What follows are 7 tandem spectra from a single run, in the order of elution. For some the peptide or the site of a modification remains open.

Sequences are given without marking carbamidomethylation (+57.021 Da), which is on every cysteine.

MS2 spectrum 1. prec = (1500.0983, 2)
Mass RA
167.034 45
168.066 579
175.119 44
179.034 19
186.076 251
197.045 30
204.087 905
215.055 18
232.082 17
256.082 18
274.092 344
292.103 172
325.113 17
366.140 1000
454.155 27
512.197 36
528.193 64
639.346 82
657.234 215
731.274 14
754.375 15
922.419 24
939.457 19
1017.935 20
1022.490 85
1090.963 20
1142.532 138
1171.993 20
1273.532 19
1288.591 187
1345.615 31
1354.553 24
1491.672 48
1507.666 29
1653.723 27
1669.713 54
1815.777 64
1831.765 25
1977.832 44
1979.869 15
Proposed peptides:
- AN(+2059.73)DTSYIR (confidence 90%)
Explained peaks:
168.066 → oxonium HexNAc-2H2O
175.119 → y1
186.076 → oxonium HexNAc-H2O
204.087 → oxonium HexNAc
274.092 → oxonium NeuAc-H2O
292.103 → oxonium NeuAc
366.140 → oxonium HexHexNAc
512.197 → oxonium HexHexNAcFuc
528.193 → oxonium Hex2HexNAc
639.346 → y5
657.234 → oxonium HexHexNAcNeuAc
754.375 → y6
939.457 → Y0
1142.532 → Y1
1288.591 → Y1+Fuc
1345.615 → Y2
1491.672 → Y2+Fuc
1507.666 → Y3
1669.713 → Y4
1831.765 → Y5

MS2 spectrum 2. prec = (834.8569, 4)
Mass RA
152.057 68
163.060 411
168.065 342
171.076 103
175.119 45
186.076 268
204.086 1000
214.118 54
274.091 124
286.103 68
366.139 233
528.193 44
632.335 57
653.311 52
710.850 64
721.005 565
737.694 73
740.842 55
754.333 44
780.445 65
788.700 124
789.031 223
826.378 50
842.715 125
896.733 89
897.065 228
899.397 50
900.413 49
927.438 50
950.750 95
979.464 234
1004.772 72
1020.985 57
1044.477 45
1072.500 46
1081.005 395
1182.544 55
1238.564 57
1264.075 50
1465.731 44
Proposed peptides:
- NVTYRPHCHICFTPR, glycosylated (about 1378 Da of glycan, composition uncertain) (confidence 90%)
Explained peaks:
168.065 → oxonium HexNAc-2H2O
175.119 → y1
186.076 → oxonium HexNAc-H2O
204.086 → oxonium HexNAc
214.118 → b2
366.139 → oxonium HexHexNAc
528.193 → oxonium Hex2HexNAc
653.311 → Y0^3
721.005 → Y1^3
740.842 → y11^2
788.700 → Y2^3
789.031 → Y2^3 iso1
842.715 → Y3^3
896.733 → Y4^3
897.065 → Y4^3 iso1
950.750 → Y5^3
979.464 → Y0^2
1072.500 → y8-H2O
1081.005 → Y1^2
1182.544 → Y2^2

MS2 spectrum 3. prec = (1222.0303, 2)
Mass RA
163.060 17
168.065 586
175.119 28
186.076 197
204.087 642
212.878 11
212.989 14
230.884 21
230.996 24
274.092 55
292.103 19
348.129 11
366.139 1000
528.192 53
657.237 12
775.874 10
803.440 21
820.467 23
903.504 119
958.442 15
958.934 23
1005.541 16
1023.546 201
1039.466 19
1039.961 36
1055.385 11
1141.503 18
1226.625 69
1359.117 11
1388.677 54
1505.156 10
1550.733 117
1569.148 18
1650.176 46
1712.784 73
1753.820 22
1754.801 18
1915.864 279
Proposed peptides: unidentified

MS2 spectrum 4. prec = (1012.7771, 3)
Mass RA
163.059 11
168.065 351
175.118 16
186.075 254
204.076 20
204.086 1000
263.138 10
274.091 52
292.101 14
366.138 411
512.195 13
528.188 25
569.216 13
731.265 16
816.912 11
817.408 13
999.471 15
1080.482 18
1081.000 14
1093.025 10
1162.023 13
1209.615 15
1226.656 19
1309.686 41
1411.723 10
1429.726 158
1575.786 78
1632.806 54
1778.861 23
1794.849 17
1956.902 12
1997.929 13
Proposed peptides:
- VYVYALNQTR carrying about 1810 Da of N-glycan of unsettled composition (confidence 90%)
Explained peaks:
168.065 → oxonium HexNAc-2H2O
175.118 → y1
186.075 → oxonium HexNAc-H2O
204.086 → oxonium HexNAc
263.138 → b2
366.138 → oxonium HexHexNAc
512.195 → oxonium HexHexNAcFuc
528.188 → oxonium Hex2HexNAc
816.912 → Y2^2
817.408 → Y2^2 iso1
1226.656 → Y0
1429.726 → Y1
1575.786 → Y1+Fuc
1632.806 → Y2
1778.861 → Y2+Fuc
1794.849 → Y3
1956.902 → Y4

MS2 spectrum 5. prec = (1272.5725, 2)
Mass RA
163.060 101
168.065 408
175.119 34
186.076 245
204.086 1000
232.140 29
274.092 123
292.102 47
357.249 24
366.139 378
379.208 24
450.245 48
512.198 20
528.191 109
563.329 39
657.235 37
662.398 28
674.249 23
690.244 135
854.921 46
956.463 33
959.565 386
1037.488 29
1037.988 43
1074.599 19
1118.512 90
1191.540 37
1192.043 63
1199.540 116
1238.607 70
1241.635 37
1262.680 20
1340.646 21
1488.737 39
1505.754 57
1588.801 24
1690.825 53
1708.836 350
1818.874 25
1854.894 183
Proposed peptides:
- ENTSDPSLVIAFGR with an N-glycan of about 1038 Da, composition not settled (confidence 90%)
Explained peaks:
168.065 → oxonium HexNAc-2H2O
175.119 → y1
186.076 → oxonium HexNAc-H2O
204.086 → oxonium HexNAc
232.140 → y2
366.139 → oxonium HexHexNAc
379.208 → y3
450.245 → y4
512.198 → oxonium HexHexNAcFuc
528.191 → oxonium Hex2HexNAc
563.329 → y5
662.398 → y6
854.921 → Y1^2
956.463 → Y2^2
959.565 → y9
1037.488 → Y3^2
1037.988 → Y3^2 iso1
1074.599 → y10
1118.512 → Y4^2
1199.540 → Y5^2
1262.680 → y12
1505.754 → Y0
1708.836 → Y1
1854.894 → Y1+Fuc

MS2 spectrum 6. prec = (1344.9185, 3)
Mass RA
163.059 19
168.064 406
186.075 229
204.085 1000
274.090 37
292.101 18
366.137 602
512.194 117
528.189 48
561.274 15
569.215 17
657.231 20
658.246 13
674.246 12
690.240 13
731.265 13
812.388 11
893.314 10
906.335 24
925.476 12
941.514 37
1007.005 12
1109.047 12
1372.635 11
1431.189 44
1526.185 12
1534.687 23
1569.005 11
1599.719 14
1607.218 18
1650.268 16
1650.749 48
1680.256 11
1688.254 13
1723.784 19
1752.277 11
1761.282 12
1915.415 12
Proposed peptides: none found

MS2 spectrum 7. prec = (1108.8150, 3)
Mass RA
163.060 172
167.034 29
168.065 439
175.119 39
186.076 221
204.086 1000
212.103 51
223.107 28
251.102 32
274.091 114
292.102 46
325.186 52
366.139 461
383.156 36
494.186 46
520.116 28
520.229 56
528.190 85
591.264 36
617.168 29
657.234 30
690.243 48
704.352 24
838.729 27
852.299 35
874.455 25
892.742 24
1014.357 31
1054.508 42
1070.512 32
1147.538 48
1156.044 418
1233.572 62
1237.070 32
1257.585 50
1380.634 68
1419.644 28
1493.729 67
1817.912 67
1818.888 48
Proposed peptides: unknown

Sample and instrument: Tissue samples come in paired C and N pieces from nine donors (G2–G10), possibly cancer and adjacent normal tissue. Plasma and RB samples were processed in triplicate with additional pretreatment variants (SMSC, RPR). Enzyme used for proteolysis: trypsin. Peptides were fragmented with HCD.